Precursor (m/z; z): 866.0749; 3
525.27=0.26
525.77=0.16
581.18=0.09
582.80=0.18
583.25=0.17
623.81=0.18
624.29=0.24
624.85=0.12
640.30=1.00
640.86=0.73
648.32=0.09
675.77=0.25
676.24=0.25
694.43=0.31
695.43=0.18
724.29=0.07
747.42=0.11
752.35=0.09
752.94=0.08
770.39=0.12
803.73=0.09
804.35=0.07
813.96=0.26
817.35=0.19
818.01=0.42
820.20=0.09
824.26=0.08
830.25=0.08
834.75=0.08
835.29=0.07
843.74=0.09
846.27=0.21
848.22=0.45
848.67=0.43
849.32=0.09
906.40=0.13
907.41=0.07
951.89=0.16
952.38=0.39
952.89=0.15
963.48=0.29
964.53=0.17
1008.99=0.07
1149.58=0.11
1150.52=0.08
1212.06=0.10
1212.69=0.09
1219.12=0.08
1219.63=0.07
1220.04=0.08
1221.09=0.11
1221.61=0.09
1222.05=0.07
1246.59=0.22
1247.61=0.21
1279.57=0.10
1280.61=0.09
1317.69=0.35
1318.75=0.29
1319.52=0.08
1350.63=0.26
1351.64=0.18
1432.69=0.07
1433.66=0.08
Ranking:
  (+304.21)-REEAGSDDDAPGEGPDIGSYVR, probability 90%
Formula: C101[13C]7H167N29[15N]2O43
Calculated monoisotopic mass: 2595.2010 Da
Precursor error: +0.7 ppm
Explained intensity: 50%
Bonds covered: 10 of 21
Organism: Streptomyces formicae
Neutral mass: 2595.203 Da
Labelled peaks:
* 525.27 = b7++
* 581.18 = y5
* 582.80 = b8++
* 624.29 = y12++
* 640.30 = b9++
* 675.77 = b10++
* 694.43 = y6
* 695.43 = y6 iso1
* 724.29 = b11++
* 752.94 = b12++
* 817.35 = b13++
* 906.40 = y8
* 907.41 = y8 iso1
* 952.38 = b16++
* 963.48 = y9
* 964.53 = y9 iso1
* 1149.58 = y11
* 1150.52 = y11 iso1
* 1246.59 = y12
* 1247.61 = y12 iso1
* 1279.57 = b9
* 1280.61 = b9 iso1
* 1317.69 = y13
* 1318.75 = y13 iso1
* 1350.63 = b10
* 1351.64 = b10 iso1
* 1432.69 = y14

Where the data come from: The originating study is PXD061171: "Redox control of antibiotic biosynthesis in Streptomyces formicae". The sample was prepared from Streptomyces formicae. Sample conditions: material: whole-cell biomass; medium: SFM agar; time: 5 days growth. The proteins had been digested by trypsin. MS instrument: Orbitrap Eclipse | fragmentation: CID. MS2 resolution: low (0.5 m/z tolerance).